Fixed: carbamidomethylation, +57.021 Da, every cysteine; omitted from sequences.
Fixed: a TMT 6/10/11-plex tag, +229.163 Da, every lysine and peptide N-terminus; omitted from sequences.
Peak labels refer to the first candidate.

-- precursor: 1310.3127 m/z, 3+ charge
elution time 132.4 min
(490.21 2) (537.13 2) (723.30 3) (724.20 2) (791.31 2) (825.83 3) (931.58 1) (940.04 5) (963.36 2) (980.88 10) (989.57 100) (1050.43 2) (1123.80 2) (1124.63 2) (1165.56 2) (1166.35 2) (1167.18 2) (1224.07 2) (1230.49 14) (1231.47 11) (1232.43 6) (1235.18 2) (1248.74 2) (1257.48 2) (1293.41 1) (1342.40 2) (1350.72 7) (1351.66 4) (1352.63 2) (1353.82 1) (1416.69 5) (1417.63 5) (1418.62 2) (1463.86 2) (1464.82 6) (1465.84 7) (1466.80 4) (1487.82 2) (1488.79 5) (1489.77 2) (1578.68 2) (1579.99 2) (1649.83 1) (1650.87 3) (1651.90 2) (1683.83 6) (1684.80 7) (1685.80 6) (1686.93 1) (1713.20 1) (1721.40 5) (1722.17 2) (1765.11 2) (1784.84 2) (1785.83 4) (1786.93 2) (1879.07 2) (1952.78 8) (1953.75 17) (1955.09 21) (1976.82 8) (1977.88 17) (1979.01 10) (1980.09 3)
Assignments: 791.31 is b(5)+, 963.36 is b(7)+, 1165.56 is b(9)+, 1167.18 is y(23)-H2O++, 1230.49 is y(12)+, 1231.47 is y(12)+ 13C, 1416.69 is y(13)+, 1417.63 is y(13)+ 13C, 1464.82 is b(11)+, 1465.84 is b(11)+ 13C, 1487.82 is y(14)+, 1649.83 is b(13)+, 1683.83 is y(16)+, 1784.84 is y(17)+, 1952.78 is y(19)+, 1976.82 is b(16)+
First choice: LFATEATSDWLNANNVPATPVAWPSQEGQNPSLSS (confidence 90%)
Mods: only the fixed ones | Molecular formula: C171[13C]4H263N44[15N]O58 | Monoisotopic mass: 3927.9118 Da | Intensity explained: 22% | Cleavages seen: 11 of 34 | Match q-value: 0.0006 | Source protein: Carbamoyl-phosphate synthase [ammonia], mitochondrial (Cps1, Q8C196) | Protein positions: 1388-1422 | Protein's organism: Mus musculus | Precursor neutral mass: 3927.916 Da | Order not shown by the fragments: L1-E5, A6-T7, S8-D9, W10-L11, N12-A13, N14-V16, P17-A18, P20-V21, P24-S35

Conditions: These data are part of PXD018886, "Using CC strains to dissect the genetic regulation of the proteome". The sample was prepared from Mus musculus. Liver proteomes from male and female mice of 58 Collaborative Cross inbred strains were profiled to study genetic and sex regulation of protein abundance and map protein QTLs. Samples were multiplexed in twelve TMT11plex sets with a pooled reference channel, each fractionated before LC-MS/MS. Conditions of this sample: material: liver; strain: Collaborative Cross inbred strains (mixed); mixed: 10 Collaborative Cross mice of both sexes plus pooled reference channel. Enzyme: trypsin. MS2 spectra: CID, acquired on Orbitrap Fusion Lumos. Fragment m/z values are accurate only to about 0.5.